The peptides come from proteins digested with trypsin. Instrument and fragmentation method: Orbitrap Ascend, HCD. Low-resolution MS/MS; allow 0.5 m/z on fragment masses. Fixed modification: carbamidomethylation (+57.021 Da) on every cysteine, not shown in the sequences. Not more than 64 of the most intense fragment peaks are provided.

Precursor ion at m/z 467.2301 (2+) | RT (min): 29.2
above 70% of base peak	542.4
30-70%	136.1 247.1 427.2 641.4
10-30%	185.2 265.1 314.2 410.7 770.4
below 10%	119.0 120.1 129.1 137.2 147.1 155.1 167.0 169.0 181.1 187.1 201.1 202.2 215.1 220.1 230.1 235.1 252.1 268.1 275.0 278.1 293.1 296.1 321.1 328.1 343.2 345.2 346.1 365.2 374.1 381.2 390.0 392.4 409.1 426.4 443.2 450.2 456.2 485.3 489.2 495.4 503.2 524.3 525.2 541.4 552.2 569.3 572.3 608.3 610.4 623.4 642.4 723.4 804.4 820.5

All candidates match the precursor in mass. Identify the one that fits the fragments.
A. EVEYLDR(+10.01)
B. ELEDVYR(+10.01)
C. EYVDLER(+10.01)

C
A count of matched b and y ions gives 2 for A, 3 for B and 9 for C.

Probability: 0.99
Identified fragments:
immonium Y	136.1
y1+	185.2
a2+	265.1
b2-H2O+	275.0
b2+	293.1
y2-H2O+	296.1
y2+	314.2
b3-H2O+	374.1
y3+	427.2
b4-H2O+	489.2
y4-H2O+	524.3
y4+	542.4
y5-H2O+	623.4
y5+	641.4
y5+ isotope	642.4
y6+	804.4